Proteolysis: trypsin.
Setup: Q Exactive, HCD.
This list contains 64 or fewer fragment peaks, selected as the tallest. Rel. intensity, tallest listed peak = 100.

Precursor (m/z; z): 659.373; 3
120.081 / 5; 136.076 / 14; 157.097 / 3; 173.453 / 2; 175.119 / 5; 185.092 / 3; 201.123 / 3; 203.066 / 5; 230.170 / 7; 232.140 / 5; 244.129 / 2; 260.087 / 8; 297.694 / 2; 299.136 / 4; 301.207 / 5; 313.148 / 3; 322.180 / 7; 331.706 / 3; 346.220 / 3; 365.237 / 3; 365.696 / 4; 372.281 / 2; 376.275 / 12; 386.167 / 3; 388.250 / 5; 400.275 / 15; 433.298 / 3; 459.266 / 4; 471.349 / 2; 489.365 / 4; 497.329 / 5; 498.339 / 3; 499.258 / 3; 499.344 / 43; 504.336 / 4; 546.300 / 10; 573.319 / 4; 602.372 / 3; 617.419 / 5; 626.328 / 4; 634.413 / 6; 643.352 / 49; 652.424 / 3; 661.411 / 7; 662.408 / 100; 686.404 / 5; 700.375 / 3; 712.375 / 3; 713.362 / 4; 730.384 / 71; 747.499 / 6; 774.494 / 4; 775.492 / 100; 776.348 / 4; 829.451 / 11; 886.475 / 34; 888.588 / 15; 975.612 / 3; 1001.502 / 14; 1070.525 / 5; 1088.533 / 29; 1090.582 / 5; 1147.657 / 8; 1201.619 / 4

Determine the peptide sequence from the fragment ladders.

With a charge of 3+, the precursor at m/z 659.373 amounts to 1975.097 Da as a neutral molecule.

For the y series, read from the C-terminus and start from water plus a proton (19.018):
y1 175.119: +156.101 = R
y2 232.140: +57.021 = G
y4 459.266: +227.126 = a gap that may be A + R, or L/I + N, or Q + V (this step gives no order)
y5 546.300: +87.034 = S
y6 643.352: +97.052 = P
y7 730.384: +87.032 = S
y8 829.451: +99.067 = V
y9 886.475: +57.024 = G
y10 1001.502: +115.027 = D
y11 1088.533: +87.031 = S
y12 1201.619: +113.086 = L/I
From the last y ion to the whole peptide (MH+): 774.49 = unidentified residues

b series, read from the N-terminus, starting from a proton (1.007):
b1 301.207: +300.200 = A with the terminal +229.16
b2 400.275: +99.068 = V
b3 499.344: +99.069 = V
b4 662.408: +163.064 = Y
b5 775.492: +113.084 = L/I
b7 975.612: +200.120 = a gap that may be L/I + S, or T + V (this step gives no order)
b9 1147.657: +172.045 = a gap that may be D + G (this step gives no order)

The steps fix (tmt)-AVVYLLSDGVSPS(227.126 Da)GR, where a mass stands for residues that they leave open. Leu and Ile weigh the same, so both are written L.

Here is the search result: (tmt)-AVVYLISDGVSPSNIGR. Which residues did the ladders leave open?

Gap 227.126 -> NI (227.127)
The whole peptide comes to 1975.094 Da, against 1975.097 measured.

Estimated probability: 0.99
Identified fragments:
imm Y 136.076
int(GV) 157.097
y1 175.119
int(SP) 185.092
int(IS) 201.123
int(SD) 203.066
intact tag 230.170
y2 232.140
int(GVS) 244.129
int(SDG) 260.087
int(PSN) 299.136
b1 301.207
y6++ 322.180
y7++ 365.696
a2 372.281
int(SPSN) 386.167
b2 400.275
y4 459.266
a3 471.349
b3 499.344
y5 546.300
y6-NH3 626.328
a4 634.413
y6 643.352
b4 662.408
y7-H2O 712.375
y7-NH3 713.362
y7 730.384
a5 747.499
b5 775.492
y8 829.451
y9 886.475
b7 975.612
y10 1001.502
y11-H2O 1070.525
y11 1088.533
b9 1147.657
y12 1201.619